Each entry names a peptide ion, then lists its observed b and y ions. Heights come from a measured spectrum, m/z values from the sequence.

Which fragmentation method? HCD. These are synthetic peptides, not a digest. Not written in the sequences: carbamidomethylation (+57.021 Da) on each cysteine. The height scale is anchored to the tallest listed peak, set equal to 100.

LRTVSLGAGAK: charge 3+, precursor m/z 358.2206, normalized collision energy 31
147.113/44 "y1"|173.608/5 "y4^2"|186.124/2 "b3^2"|202.119/2 "y5^2"|218.150/15 "y2"|
258.661/1 "y6^2"|270.192/10 "b2"|275.171/42 "y3"|279.174/6 "b5^2"|346.208/19 "y4"|
371.240/18 "b3"|403.230/100 "y5"|470.309/23 "b4"|516.314/16 "y6"|557.341/62 "b5"|
603.346/12 "y7"|670.425/3 "b6"|727.446/5 "b7"

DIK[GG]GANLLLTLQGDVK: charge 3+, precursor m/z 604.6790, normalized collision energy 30
147.113/7 "y1"|229.118/8 "b2"|246.181/19 "y2"|300.161/1 "b5^2"|330.190/1 "y6^2"|
357.182/2 "b6^2"|361.208/3 "y3"|380.714/3 "y7^2"|413.725/13 "b7^2"|418.230/21 "y4"|
437.256/6 "y8^2"|470.267/7 "b8^2"|471.256/13 "b3"|526.809/1 "b9^2"|528.278/6 "b4"|
546.288/31 "y5"|577.332/2 "b10^2"|599.315/8 "b5"|659.372/40 "y6"|713.358/25 "b6"|
760.420/100 "y7"|792.459/7 "y14^2"|826.442/65 "b7"|873.504/93 "y8"|939.526/30 "b8"|
986.588/13 "y9"|1052.610/4 "b9"|1099.672/1 "y10"|1153.658/3 "b10"

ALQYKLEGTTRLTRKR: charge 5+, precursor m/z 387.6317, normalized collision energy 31
175.119/33 "y1"|185.128/12 "b2"|303.214/6 "y2"|313.187/2 "b3"|337.227/2 "y5^2"|
363.560/49 "y9^3"|406.574/47 "y10^3"|444.269/100 "y11^3"|486.967/41 "y12^3"|541.321/24 "y13^3"|
544.646/2 "b14^3"|544.836/27 "y9^2"|587.344/4 "b15^3"|609.357/33 "y10^2"|665.899/35 "y11^2"|
729.947/4 "y12^2"

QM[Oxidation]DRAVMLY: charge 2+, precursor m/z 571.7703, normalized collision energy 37
182.081/100 "y1"|274.118/3 "b4^2"|276.101/3 "b2"|295.165/34 "y2"|309.637/17 "b5^2"|
359.171/30 "b6^2"|424.691/4 "b7^2"|481.233/1 "b8^2"|547.229/7 "b4"|618.266/28 "b5"|
717.335/86 "b6"|752.412/5 "y6"|848.375/88 "b7"|867.439/14 "y7"|961.459/10 "b8"|
1014.475/2 "y8"

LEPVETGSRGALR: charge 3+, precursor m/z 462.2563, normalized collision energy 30
175.119/2 "y1"|243.134/8 "b2"|409.236/7 "y8^2"|473.757/25 "y9^2"|523.291/20 "y10^2"|
571.817/100 "y11^2"|636.339/3 "y12^2"

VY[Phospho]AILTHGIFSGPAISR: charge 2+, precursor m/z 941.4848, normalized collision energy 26
175.119/16 "y1"|262.151/24 "y2"|343.105/8 "b2"|375.235/7 "y3"|414.142/43 "b3"|
527.227/70 "b4"|543.325/11 "y5"|571.309/12 "y11^2"|600.346/24 "y6"|621.833/12 "y12^2"|
640.311/31 "b5"|678.375/22 "y13^2"|687.378/33 "y7"|734.917/23 "y14^2"|741.358/22 "b6"|
770.436/37 "y15^2"|834.447/55 "y8"|878.417/31 "b7"|891.951/10 "y16^2"|935.439/19 "b8"|
947.531/13 "y9"|1004.552/100 "y10"|1048.523/37 "b9"|1141.611/86 "y11"|1195.591/22 "b10"|
1242.659/93 "y12"|1282.623/3 "b11"|1339.645/3 "b12"|1355.743/47 "y13"|1507.734/3 "b14"|
1620.819/9 "b15"|1707.851/3 "b16"

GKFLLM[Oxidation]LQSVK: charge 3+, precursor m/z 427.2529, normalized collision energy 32
147.113/73 "y1"|186.124/44 "b2"|246.181/20 "y2"|333.213/53 "y3"|353.701/5 "b6^2"|
361.199/3 "y6^2"|410.243/12 "b7^2"|417.741/2 "y7^2"|446.276/72 "b4"|461.272/43 "y4"|
559.360/65 "b5"|574.356/100 "y5"|706.396/16 "b6"|721.391/33 "y6"|834.475/9 "y7"

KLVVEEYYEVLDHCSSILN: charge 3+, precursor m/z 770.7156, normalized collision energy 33
133.061/100 "y1"|242.186/4 "b2"|246.145/33 "y2"|341.255/11 "b3"|440.323/9 "b4"|
569.366/6 "b5"|577.292/1 "b9^2"|698.408/6 "b6"|809.412/5 "b13^2"|861.472/8 "b7"|
889.427/7 "b14^2"|932.943/8 "b15^2"|976.459/12 "b16^2"|1033.001/5 "b17^2"|1089.543/1 "b18^2"|
1153.578/5 "b9"|1252.646/3 "b10"|1480.757/2 "b12"

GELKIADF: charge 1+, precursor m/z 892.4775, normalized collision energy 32
187.071/22 "b2"|300.155/37 "b3"|428.250/33 "b4"|541.334/100 "b5"|593.329/22 "y5"|
612.372/36 "b6"|706.413/11 "y6"|727.398/21 "b7"

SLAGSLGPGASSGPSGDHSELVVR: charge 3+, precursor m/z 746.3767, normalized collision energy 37
175.119/47 "y1"|201.123/91 "b2"|272.160/15 "b3"|274.187/22 "y2"|329.182/11 "b4"|
373.256/19 "y3"|416.214/7 "b5"|420.240/8 "y7^2"|477.754/2 "y8^2"|486.340/31 "y4"|
506.265/6 "y9^2"|549.781/8 "y10^2"|598.307/36 "y11^2"|615.382/18 "y5"|626.818/43 "y12^2"|
670.334/34 "y13^2"|702.414/39 "y6"|713.850/41 "y14^2"|749.368/14 "y15^2"|777.879/19 "y16^2"|
826.405/49 "y17^2"|839.473/100 "y7"|854.916/31 "y18^2"|911.458/3 "y19^2"|954.500/14 "y8"|
983.485/2 "y21^2"|1011.522/27 "y9"|1098.554/16 "y10"|1195.607/54 "y11"|1252.628/55 "y12"|
1339.660/36 "y13"|1426.692/34 "y14"|1497.729/5 "y15"|1554.751/9 "y16"|1651.803/3 "y17"|
1708.825/2 "y18"

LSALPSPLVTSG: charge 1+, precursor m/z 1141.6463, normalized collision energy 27
272.160/8 "b3"|385.245/6 "b4"|482.297/5 "b5"|569.329/6 "b6"|573.324/48 "y6"|
757.409/100 "y8"|779.466/12 "b8"|870.493/9 "y9"|878.535/23 "b9"|979.582/9 "b10"

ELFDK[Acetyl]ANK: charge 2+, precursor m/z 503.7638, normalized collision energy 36
147.113/34 "y1"|243.134/34 "b2"|261.156/53 "y2"|332.193/44 "y3"|382.701/10 "y6^2"|
502.298/59 "y4"|617.325/100 "y5"|764.394/72 "y6"|877.478/4 "y7"